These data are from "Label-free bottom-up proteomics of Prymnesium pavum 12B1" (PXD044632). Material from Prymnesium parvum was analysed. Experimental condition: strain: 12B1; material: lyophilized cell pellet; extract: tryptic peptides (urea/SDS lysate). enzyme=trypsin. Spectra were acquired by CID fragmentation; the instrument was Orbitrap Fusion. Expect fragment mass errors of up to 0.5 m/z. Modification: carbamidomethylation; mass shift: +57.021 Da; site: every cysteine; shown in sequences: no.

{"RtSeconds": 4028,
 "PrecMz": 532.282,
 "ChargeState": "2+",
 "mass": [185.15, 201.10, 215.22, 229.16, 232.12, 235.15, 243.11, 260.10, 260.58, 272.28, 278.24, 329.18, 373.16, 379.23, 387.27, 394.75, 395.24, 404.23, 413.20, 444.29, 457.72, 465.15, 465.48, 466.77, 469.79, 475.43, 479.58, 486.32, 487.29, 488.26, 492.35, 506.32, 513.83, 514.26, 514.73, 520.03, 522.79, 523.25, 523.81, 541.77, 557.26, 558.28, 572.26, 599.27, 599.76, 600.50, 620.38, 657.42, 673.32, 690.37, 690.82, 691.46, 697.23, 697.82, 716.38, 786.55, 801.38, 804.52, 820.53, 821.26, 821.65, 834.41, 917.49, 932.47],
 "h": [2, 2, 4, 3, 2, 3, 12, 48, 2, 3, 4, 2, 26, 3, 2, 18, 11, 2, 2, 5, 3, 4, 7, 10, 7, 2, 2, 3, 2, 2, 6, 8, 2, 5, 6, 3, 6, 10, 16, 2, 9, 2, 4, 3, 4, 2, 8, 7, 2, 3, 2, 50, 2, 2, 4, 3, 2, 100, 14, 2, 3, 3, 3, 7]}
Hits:
#1 MQIAQTLMK (99%)
PTMs: none | Matched intensity: 59% | Backbone bonds with an ion: 7 of 8 | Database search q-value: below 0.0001 | Observed mass: 1062.549 Da
Annotation: a2+ 232.12, b2-NH3+ 243.11, b2+ 260.10, y2+ 278.24, b3+ 373.16, b4+ 444.29, y8++ 466.77, y4+ 492.35, parent-H2O++ 523.25, b5+ 572.26, y5+ 620.38, y6+ 691.46, y7+ 804.52, b8+ 917.49, y8+ 932.47